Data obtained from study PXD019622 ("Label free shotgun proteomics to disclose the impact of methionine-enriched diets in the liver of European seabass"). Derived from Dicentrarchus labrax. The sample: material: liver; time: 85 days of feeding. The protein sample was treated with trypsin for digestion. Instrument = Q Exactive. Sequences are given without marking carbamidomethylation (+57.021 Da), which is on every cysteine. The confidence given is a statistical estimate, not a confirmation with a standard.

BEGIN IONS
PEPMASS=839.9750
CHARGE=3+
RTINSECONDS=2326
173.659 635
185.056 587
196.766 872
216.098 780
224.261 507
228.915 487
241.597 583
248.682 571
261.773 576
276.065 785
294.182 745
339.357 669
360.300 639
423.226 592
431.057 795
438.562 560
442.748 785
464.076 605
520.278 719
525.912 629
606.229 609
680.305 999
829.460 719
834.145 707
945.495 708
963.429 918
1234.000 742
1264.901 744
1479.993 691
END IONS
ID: CDTEDDCGDRSDEPADCPEFK
How sure: 0.90
PTMs: only the fixed ones
Precursor error: +1.2 ppm
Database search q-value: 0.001
Observed mass: 2516.903 Da
Assignments: y5 = 680.31; y8 = 963.43; b2 = 276.07; y2 = 294.18; y4 = 520.28; y3 = 423.23